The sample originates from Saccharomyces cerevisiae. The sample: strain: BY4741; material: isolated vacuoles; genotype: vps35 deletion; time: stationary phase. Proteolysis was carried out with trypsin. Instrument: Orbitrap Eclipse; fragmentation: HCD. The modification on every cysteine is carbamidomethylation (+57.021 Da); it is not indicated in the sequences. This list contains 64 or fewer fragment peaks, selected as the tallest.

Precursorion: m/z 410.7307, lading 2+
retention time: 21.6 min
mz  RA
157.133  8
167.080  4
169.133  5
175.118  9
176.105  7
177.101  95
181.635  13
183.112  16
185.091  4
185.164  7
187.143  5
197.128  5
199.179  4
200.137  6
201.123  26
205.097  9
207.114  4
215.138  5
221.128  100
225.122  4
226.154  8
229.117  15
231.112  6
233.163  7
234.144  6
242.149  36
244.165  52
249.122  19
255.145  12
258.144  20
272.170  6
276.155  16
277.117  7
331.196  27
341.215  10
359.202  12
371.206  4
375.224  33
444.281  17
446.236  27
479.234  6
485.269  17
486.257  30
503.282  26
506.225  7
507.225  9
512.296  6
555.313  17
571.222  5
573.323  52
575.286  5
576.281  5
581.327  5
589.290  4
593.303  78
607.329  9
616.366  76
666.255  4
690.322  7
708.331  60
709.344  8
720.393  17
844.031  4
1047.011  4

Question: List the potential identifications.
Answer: GFIQVEK
Est. probability: 95%

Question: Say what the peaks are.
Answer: [(276.155, "y(2)"), (375.224, "y(3)"), (503.282, "y(4)"), (616.366, "y(5)"), (205.097, "b(2)"), (446.236, "b(4)"), (258.144, "y(2)-H2O"), (485.269, "y(4)-H2O"), (486.257, "y(4)-NH3"), (177.101, "a(2)"), (341.215, "internal IQV")]

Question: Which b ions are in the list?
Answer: b2 and b4.

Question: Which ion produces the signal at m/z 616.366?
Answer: Ion y(5) is the peak at m/z 616.366: the last 5 residues (IQVEK), charge 1+.

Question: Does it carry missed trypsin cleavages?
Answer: It has none.

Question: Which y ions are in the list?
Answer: y2, y3, y4 and y5.